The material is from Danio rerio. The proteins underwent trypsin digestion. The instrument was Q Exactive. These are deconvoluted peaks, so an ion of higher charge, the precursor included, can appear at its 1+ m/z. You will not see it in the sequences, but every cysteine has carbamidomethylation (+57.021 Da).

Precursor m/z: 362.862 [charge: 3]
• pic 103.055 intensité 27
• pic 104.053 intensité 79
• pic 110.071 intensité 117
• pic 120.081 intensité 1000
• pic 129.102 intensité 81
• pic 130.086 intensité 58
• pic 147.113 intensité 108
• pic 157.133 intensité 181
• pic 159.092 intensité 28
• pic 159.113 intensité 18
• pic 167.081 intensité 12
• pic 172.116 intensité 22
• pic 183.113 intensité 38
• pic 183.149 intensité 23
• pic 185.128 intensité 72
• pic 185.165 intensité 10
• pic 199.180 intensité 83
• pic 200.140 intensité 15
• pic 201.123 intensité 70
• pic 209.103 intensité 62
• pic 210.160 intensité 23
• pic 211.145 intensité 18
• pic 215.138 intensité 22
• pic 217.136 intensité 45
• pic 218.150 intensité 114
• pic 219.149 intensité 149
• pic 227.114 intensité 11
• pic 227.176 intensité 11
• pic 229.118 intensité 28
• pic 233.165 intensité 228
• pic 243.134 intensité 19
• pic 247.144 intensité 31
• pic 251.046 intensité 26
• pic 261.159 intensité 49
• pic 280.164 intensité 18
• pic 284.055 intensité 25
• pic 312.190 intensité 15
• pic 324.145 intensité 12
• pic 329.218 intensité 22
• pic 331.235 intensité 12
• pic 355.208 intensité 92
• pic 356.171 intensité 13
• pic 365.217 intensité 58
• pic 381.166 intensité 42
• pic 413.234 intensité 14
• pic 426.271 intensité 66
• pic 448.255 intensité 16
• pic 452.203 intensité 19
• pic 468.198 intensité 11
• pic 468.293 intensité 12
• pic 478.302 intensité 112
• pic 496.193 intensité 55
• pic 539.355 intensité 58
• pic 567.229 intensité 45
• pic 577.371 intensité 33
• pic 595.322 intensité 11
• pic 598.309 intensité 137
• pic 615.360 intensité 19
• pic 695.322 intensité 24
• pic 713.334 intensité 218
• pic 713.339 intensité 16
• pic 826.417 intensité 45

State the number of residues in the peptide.
Its length is 9 residues.

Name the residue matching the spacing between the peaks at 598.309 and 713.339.
The gap comes to 115.030. The residue that fits is aspartate (D), residue mass 115.027.

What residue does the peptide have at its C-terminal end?
The residue is lysine (K).

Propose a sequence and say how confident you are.
FIIDGWHAK (almost certain)

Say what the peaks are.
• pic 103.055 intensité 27 ?
• pic 104.053 intensité 79 ?
• pic 110.071 intensité 117 imm H
• pic 120.081 intensité 1000 imm F
• pic 129.102 intensité 81 y1-H2O
• pic 130.086 intensité 58 y1-NH3
• pic 147.113 intensité 108 y1
• pic 157.133 intensité 181 ?
• pic 159.092 intensité 28 imm W
• pic 159.113 intensité 18 ?
• pic 167.081 intensité 12 ?
• pic 172.116 intensité 22 ?
• pic 183.113 intensité 38 ?
• pic 183.149 intensité 23 ?
• pic 185.128 intensité 72 ?
• pic 185.165 intensité 10 ?
• pic 199.180 intensité 83 II-CO internal
• pic 200.140 intensité 15 y2-H2O
• pic 201.123 intensité 70 y2-NH3
• pic 209.103 intensité 62 HA internal
• pic 210.160 intensité 23 ?
• pic 211.145 intensité 18 ?
• pic 215.138 intensité 22 ?
• pic 217.136 intensité 45 ?
• pic 218.150 intensité 114 y2
• pic 219.149 intensité 149 ?
• pic 227.114 intensité 11 ?
• pic 227.176 intensité 11 II internal
• pic 229.118 intensité 28 ID internal
• pic 233.165 intensité 228 a2
• pic 243.134 intensité 19 ?
• pic 247.144 intensité 31 ?
• pic 251.046 intensité 26 ?
• pic 261.159 intensité 49 b2
• pic 280.164 intensité 18 ?
• pic 284.055 intensité 25 ?
• pic 312.190 intensité 15 ?
• pic 324.145 intensité 12 WH internal
• pic 329.218 intensité 22 ?
• pic 331.235 intensité 12 ?
• pic 355.208 intensité 92 y3
• pic 356.171 intensité 13 ?
• pic 365.217 intensité 58 ?
• pic 381.166 intensité 42 GWH internal
• pic 413.234 intensité 14 ?
• pic 426.271 intensité 66 ?
• pic 448.255 intensité 16 ?
• pic 452.203 intensité 19 GWHA internal
• pic 468.198 intensité 11 ?
• pic 468.293 intensité 12 ?
• pic 478.302 intensité 112 ?
• pic 496.193 intensité 55 DGWH internal
• pic 539.355 intensité 58 ?
• pic 567.229 intensité 45 ?
• pic 577.371 intensité 33 ?
• pic 595.322 intensité 11 ?
• pic 598.309 intensité 137 y5
• pic 615.360 intensité 19 ?
• pic 695.322 intensité 24 y6-H2O
• pic 713.334 intensité 218 ?
• pic 713.339 intensité 16 y6
• pic 826.417 intensité 45 y7

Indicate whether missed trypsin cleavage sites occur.
No, none.

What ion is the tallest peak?
The peak at m/z 120.081 belongs to imm F, i.e. the immonium ion of phenylalanine.

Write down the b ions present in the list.
b2.